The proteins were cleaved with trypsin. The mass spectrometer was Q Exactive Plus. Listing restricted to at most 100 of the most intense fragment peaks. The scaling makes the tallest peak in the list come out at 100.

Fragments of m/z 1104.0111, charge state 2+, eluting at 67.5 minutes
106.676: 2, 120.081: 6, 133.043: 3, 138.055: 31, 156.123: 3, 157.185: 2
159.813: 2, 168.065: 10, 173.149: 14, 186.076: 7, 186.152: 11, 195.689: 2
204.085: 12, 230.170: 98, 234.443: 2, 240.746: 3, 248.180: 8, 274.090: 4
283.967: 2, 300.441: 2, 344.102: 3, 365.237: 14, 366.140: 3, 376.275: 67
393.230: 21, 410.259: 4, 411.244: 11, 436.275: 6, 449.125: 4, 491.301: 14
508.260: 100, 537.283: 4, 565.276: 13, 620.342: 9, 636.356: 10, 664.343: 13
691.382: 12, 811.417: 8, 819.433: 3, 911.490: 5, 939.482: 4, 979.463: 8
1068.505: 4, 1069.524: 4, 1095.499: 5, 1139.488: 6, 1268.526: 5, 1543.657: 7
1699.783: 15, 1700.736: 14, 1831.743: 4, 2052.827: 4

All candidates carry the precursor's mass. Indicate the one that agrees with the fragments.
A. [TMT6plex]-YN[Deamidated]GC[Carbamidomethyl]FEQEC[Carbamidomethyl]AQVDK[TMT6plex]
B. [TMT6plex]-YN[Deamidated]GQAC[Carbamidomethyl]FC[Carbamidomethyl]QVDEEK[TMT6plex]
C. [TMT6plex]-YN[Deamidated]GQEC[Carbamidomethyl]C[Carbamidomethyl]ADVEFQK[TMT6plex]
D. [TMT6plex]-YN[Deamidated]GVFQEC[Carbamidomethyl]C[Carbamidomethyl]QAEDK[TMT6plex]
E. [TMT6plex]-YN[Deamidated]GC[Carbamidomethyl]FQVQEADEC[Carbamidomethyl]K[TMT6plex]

D

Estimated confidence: 0.99
Peak identities:
m/z 120.081: imm(F)
m/z 133.043: imm(C(cam))
m/z 230.170: tag ion
m/z 365.237: a1
m/z 376.275: y1
m/z 393.230: b1
m/z 449.125: int. C[Carbamidomethyl]C[Carbamidomethyl]Q
m/z 491.301: y2
m/z 508.260: b2
m/z 537.283: a3
m/z 565.276: b3
m/z 620.342: y3
m/z 636.356: a4
m/z 664.343: b4
m/z 691.382: y4
m/z 811.417: b5
m/z 819.433: y5
m/z 939.482: b6
m/z 979.463: y6
m/z 1068.505: b7
m/z 1095.499: precursor-NH3^2
m/z 1139.488: y7
m/z 1268.526: y8
m/z 1543.657: y10
m/z 1699.783: y12
m/z 1831.743: b13